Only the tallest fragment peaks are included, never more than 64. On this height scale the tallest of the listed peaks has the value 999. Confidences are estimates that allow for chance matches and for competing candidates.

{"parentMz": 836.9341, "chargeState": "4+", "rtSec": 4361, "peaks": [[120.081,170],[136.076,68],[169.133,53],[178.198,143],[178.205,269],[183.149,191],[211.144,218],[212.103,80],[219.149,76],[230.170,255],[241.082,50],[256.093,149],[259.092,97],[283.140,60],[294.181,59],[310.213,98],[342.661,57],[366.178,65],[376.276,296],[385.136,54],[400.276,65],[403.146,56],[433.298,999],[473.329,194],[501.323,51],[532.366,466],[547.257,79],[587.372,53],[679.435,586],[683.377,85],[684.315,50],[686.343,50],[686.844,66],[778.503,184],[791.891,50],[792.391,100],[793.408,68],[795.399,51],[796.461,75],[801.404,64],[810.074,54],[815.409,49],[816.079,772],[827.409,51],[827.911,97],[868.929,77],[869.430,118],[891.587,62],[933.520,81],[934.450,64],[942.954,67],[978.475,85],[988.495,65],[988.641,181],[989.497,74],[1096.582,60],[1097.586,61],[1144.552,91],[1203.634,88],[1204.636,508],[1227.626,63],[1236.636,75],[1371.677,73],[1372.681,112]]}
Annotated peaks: y1 +K[+229.1629] = 376.276; y2 +G = 433.298; y3 +V = 532.366; y4 +F = 679.435; y5 +V = 778.503; y6 +L = 891.587; y7 +P = 988.641; b4 = 403.146; b3-H2O = 256.093; b4-H2O = 385.136; int. PNA = 283.140; int. PPV = 294.181; int. PLV = 310.213; int. PPVFLE = 683.377; imm F = 120.081; imm Y = 136.076; tag ion = 230.170
Leading candidate: GSEEPPVFLEIHYMGSPNATEAPLVFVGK[+229.1629]
Posterior probability: 90%
PTMs: a TMT 6/10/11-plex tag on K29; Formula: C151[13C]4H235N34[15N]O45S; Cleavages seen: 8 of 28; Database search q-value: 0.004; Taxon: Mus musculus; Precursor neutral mass: 3343.707 Da

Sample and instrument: The sample was prepared from Mus musculus. Recorded for this sample: run type: fraction series; material: liver; genotype: Hlcs floxed; time: 24 h fasted; tmt mix: eGFP-injected control and iCre-injected Hlcs liver knockout; fraction: 3. Enzymatic digestion was performed using trypsin. Data were collected with HCD fragmentation on Orbitrap Fusion Lumos.